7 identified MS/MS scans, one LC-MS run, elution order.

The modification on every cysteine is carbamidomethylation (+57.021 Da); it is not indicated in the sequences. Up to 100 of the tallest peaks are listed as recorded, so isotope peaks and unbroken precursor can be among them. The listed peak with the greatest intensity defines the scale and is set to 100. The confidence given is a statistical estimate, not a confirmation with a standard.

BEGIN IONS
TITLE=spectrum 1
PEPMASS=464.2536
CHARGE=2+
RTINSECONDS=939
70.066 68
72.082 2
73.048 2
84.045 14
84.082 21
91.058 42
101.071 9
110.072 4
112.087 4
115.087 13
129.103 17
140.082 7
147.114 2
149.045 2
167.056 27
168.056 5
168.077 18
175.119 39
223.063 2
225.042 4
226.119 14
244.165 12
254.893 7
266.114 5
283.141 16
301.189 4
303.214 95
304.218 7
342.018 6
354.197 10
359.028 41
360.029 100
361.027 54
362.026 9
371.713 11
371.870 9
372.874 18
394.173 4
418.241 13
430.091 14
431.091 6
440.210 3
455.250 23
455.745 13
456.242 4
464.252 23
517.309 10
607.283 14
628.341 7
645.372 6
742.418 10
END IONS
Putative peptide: QGPQVDKR (confidence 99%)
Error: -0.8 ppm
Order taken from the database: Q1-G2
Peak annotations:
175.119 → y1+
303.214 → y2+
418.241 → y3+
517.309 → y4+
645.372 → y5+
742.418 → y6+
371.713 → y6++
283.141 → b3+
628.341 → y5-NH3+
168.077 → b2-H2O+
266.114 → b3-NH3+
394.173 → b4-NH3+
607.283 → b6-H2O+
101.071 → a1+
455.250 → p-H2O++
455.745 → p-NH3++
464.252 → p++
226.119 → int(PQ)
70.066 → P immonium
72.082 → V immonium
84.045 → Q-NH3 immonium
84.082 → K-NH3 immonium
112.087 → R-NH3 immonium
304.218 → y2+ isotope
456.242 → p-NH3++ isotope

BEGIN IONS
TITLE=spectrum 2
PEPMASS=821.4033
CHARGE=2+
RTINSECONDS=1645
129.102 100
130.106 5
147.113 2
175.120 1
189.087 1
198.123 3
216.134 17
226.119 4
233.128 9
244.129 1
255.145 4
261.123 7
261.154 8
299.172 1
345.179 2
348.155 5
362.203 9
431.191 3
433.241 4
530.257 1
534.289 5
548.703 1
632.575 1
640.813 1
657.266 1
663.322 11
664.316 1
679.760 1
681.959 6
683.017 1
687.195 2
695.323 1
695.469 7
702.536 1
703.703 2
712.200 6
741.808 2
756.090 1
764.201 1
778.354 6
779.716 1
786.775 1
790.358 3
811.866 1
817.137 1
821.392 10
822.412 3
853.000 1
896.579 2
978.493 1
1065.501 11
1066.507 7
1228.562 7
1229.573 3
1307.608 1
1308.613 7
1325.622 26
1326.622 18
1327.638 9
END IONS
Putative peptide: TSKPYSTVDETATNK (confidence 99%)
Error: +1.6 ppm
Order taken from the database: T1-S2, T7-V8
Peak annotations:
147.113 → y1+
261.154 → y2+
362.203 → y3+
433.241 → y4+
534.289 → y5+
663.322 → y6+
778.354 → y7+
978.493 → y9+
1065.501 → y10+
1228.562 → y11+
1325.622 → y12+
189.087 → b2+
640.813 → b12++
129.102 → y1-H2O+
244.129 → y2-NH3+
345.179 → y3-NH3+
1307.608 → y12-H2O+
1308.613 → y12-NH3+
299.172 → b3-H2O+
348.155 → int(PYS)
130.106 → y1-H2O+ isotope
1066.507 → y10+ isotope
1229.573 → y11+ isotope
1326.622 → y12+ isotope

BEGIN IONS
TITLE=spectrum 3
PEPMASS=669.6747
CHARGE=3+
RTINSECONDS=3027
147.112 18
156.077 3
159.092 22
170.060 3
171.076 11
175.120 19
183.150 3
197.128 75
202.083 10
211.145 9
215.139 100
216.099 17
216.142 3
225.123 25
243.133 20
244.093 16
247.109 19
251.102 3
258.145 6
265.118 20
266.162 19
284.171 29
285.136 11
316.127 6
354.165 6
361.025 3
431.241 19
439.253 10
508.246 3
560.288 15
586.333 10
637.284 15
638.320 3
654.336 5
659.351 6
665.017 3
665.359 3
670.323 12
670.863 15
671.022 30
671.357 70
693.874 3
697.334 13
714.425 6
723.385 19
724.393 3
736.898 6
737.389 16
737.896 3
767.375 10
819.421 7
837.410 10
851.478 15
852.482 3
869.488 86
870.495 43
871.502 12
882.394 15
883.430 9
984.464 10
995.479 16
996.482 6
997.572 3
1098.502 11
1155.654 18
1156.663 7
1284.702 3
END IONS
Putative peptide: ELEYSTEGTKPLVEFHK (confidence 99%)
Error: +1.3 ppm
Order taken from the database: E1-L2, E3-Y4, S5-T6, G8-T9, P11-L12
Peak annotations:
147.112 → y1+
284.171 → y2+
431.241 → y3+
560.288 → y4+
659.351 → y5+
869.488 → y7+
997.572 → y8+
1155.654 → y10+
1284.702 → y11+
736.898 → y13++
243.133 → b2+
266.162 → y2-H2O+
851.478 → y7-H2O+
225.123 → b2-H2O+
354.165 → b3-H2O+
215.139 → a2+
183.150 → int(PL-CO)
211.145 → int(PL)
251.102 → int(YS)
285.136 → int(FH)
439.253 → int(PLVE)
723.385 → int(PLVEFH)
216.142 → a2+ isotope
724.393 → int(PLVEFH) isotope
852.482 → y7-H2O+ isotope
870.495 → y7+ isotope
871.502 → y7+ 2nd isotope
1156.663 → y10+ isotope

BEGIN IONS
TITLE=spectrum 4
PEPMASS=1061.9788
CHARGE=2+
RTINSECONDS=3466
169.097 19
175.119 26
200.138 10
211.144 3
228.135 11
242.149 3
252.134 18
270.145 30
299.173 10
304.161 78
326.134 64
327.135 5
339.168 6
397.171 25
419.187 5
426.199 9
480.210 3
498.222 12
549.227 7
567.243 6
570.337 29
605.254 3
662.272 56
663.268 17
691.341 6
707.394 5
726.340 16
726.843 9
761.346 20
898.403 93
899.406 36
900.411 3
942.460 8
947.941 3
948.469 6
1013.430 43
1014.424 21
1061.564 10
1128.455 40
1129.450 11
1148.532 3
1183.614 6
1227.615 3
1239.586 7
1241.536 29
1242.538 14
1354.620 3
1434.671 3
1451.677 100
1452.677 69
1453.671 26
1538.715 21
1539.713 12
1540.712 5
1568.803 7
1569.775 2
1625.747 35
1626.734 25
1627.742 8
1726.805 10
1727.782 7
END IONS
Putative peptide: [+42.0106]-ADPATSSPLLDDHVGGEDER (confidence 99%)
Error: -1.0 ppm
Order taken from the database: A1-D2, G16-E17
Peak annotations:
175.119 → y1+
304.161 → y2+
419.187 → y3+
605.254 → y5+
662.272 → y6+
761.346 → y7+
898.403 → y8+
1013.430 → y9+
1128.455 → y10+
1241.536 → y11+
1354.620 → y12+
1451.677 → y13+
726.340 → y13++
1538.715 → y14+
1625.747 → y15+
1726.805 → y16+
947.941 → y18++
326.134 → b3+
397.171 → b4+
498.222 → b5+
480.210 → b5-H2O+
567.243 → b6-H2O+
169.097 → int(PA)
211.144 → int(PL)
252.134 → int(PAT-H2O)
270.145 → int(PAT)
691.341 → int(PLLDDH)
327.135 → b3+ isotope
726.843 → y13++ isotope
899.406 → y8+ isotope
900.411 → y8+ 2nd isotope
1014.424 → y9+ isotope
1129.450 → y10+ isotope
1242.538 → y11+ isotope
1452.677 → y13+ isotope
1453.671 → y13+ 2nd isotope
1539.713 → y14+ isotope
1540.712 → y14+ 2nd isotope

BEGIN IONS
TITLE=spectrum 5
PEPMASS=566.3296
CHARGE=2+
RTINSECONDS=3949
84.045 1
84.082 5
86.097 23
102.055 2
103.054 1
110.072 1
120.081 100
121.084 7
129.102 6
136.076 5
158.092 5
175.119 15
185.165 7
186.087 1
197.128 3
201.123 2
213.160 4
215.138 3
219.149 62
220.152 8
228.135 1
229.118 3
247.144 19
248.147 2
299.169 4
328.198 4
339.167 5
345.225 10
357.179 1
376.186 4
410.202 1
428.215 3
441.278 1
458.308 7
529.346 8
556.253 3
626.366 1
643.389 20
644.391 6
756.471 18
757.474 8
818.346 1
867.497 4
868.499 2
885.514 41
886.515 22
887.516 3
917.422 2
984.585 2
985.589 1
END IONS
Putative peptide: FVELNAIGLR (confidence 99%)
Error: -0.1 ppm
Order taken from the database: G8-L9
Peak annotations:
175.119 → y1+
345.225 → y3+
458.308 → y4+
529.346 → y5+
643.389 → y6+
756.471 → y7+
885.514 → y8+
984.585 → y9+
247.144 → b2+
376.186 → b3+
158.092 → y1-NH3+
328.198 → y3-NH3+
441.278 → y4-NH3+
626.366 → y6-NH3+
867.497 → y8-H2O+
219.149 → a2+
186.087 → int(NA)
201.123 → int(VE-CO)
228.135 → int(LN)
229.118 → int(VE)
299.169 → int(LNA)
339.167 → int(ELN-H2O)
357.179 → int(ELN)
428.215 → int(ELNA)
84.045 → E-H2O immonium
86.097 → L/I immonium
102.055 → E immonium
120.081 → F immonium
121.084 → F immonium isotope
220.152 → a2+ isotope
248.147 → b2+ isotope
644.391 → y6+ isotope
757.474 → y7+ isotope
868.499 → y8-H2O+ isotope
886.515 → y8+ isotope
887.516 → y8+ 2nd isotope
985.589 → y9+ isotope

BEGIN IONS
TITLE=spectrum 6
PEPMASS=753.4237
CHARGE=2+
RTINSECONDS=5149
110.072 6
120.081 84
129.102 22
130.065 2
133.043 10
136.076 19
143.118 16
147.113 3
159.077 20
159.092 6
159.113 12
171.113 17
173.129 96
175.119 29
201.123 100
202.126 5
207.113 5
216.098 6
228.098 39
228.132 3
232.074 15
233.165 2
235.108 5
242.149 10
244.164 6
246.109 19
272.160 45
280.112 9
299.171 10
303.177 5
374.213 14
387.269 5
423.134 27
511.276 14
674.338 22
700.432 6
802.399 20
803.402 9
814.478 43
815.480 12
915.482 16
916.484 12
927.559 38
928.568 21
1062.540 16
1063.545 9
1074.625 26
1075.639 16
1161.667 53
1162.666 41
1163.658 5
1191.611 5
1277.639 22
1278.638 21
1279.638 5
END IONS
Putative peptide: TGSVSFINALEVLR (confidence 90%)
Error: +5.2 ppm
Order taken from the database: T1-G2, A9-E11, V12-L13
Peak annotations:
175.119 → y1+
387.269 → y3+
700.432 → y6+
814.478 → y7+
927.559 → y8+
1074.625 → y9+
1161.667 → y10+
159.077 → b2+
246.109 → b3+
228.098 → b3-H2O+
207.113 → int(SF-CO)
228.132 → int(IN)
235.108 → int(SF)
299.171 → int(INA)
120.081 → F immonium
815.480 → y7+ isotope
928.568 → y8+ isotope
1162.666 → y10+ isotope
Likely interfering peptide: SLAVACFDISQFIQYHAAGR/3 at m/z 752.04, with b2+ 201.123, b3+ 272.160, y3+ 303.177, y4+ 374.213, y5+ 511.276, y6+ 674.338, y7+ 802.399, y8+ 915.482, y9+ 1062.540, y11+ 1277.639

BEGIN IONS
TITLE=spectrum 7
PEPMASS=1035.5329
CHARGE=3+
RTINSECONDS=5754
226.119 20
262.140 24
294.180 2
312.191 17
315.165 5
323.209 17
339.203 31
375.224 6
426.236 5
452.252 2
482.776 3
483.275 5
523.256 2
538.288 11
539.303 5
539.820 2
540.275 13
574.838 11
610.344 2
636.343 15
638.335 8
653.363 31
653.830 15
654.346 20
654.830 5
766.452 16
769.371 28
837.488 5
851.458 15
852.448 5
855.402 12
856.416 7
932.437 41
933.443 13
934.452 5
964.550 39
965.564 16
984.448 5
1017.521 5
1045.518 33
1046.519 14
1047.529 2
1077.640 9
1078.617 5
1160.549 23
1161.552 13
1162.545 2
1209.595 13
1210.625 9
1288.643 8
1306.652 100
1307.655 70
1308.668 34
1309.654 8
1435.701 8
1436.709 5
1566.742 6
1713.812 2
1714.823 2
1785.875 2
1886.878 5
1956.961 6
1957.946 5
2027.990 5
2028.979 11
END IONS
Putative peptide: TPIPLQSNLIAATAFMEPPKEWMYIDK (confidence 98%)
Error: +0.2 ppm
Order taken from the database: T1-I3, P4-N8, A12-A14, P19-K20, W22-M23, D26-K27
Peak annotations:
262.140 → y2+
375.224 → y3+
538.288 → y4+
855.402 → y6+
984.448 → y7+
1209.595 → y9+
1306.652 → y10+
653.830 → y10++
1435.701 → y11+
1566.742 → y12+
1713.812 → y13+
1956.961 → y16+
2027.990 → y17+
312.191 → b3+
851.458 → b8+
964.550 → b9+
1077.640 → b10+
1288.643 → y10-H2O+
294.180 → b3-H2O+
315.165 → int(SNL)
323.209 → int(PPK)
339.203 → int(PLQ)
426.236 → int(PLQS)
452.252 → int(EPPK)
540.275 → int(PLQSN)
638.335 → int(PPKEW)
653.363 → int(PLQSNL)
769.371 → int(PPKEWM)
1307.655 → y10+ isotope
1308.668 → y10+ 2nd isotope
1436.709 → y11+ isotope
1714.823 → y13+ isotope
2028.979 → y17+ isotope

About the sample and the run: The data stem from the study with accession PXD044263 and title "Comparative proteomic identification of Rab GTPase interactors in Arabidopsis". Species of origin: Arabidopsis thaliana. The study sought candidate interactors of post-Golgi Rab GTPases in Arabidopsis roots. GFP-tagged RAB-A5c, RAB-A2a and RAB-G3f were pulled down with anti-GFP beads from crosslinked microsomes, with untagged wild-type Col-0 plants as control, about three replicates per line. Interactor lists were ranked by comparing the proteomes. Conditions of this sample: strain: Col-0; material: roots; treatment: naphthyl acetic acid; dose: 5 µM; time: 3 days after treatment (17 days growth); medium: 0.3x Murashige and Skoog, 1% sucrose, liquid; extract: anti-GFP co-immunoprecipitation of crosslinked microsomes. Cleaved with trypsin. Spectra were acquired on Q Exactive.